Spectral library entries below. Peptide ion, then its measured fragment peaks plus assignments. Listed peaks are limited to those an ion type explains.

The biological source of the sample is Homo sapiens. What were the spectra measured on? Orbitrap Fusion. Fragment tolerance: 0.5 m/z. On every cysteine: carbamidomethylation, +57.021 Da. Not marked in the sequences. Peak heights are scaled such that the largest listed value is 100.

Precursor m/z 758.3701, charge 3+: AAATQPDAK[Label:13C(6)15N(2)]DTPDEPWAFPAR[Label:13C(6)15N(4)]
{159.11, 23%} <imm W>
{185.08, 23%} <y_1>
{214.09, 41%} <b_3>
{297.13, 35%} <b_4-H2O>
{315.15, 24%} <b_4>
{353.20, 41%} <y_3>
{427.65, 31%} <y_7++>
{500.24, 47%} <y_4>
{571.33, 61%} <y_5>
{854.47, 100%} <y_7>
{855.42, 40%} <y_7 13C>
{867.51, 36%} <y_15++>
{915.83, 38%} <y_16++>
{977.36, 33%} <b_10>
{983.43, 34%} <y_8>
{1195.51, 100%} <y_10>
{1196.50, 60%} <y_10 13C>
{1296.55, 26%} <y_11>
{1411.58, 32%} <y_12>
{1412.58, 25%} <y_12 13C>
Estimated confidence: 99%

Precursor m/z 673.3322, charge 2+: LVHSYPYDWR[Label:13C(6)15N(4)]
{136.02, 11%} <imm Y>
{185.13, 27%} <a_2 or y_1>
{332.21, 10%} <b_3-H2O>
{340.13, 7%} <b_6-H2O++>
{350.21, 23%} <b_3>
{371.20, 100%} <y_2>
{372.23, 10%} <y_2 13C>
{419.24, 7%} <b_4-H2O>
{437.23, 9%} <b_4>
{558.39, 17%} <y_8-H2O++>
{567.30, 22%} <y_8++>
{746.29, 35%} <y_5>
{747.34, 12%} <y_5 13C>
{909.33, 27%} <y_6>
{910.35, 12%} <y_6 13C>
{978.41, 12%} <y_7-H2O>
{996.36, 55%} <y_7>
{997.37, 28%} <y_7 13C>
{1133.41, 14%} <y_8>
Estimated confidence: 99%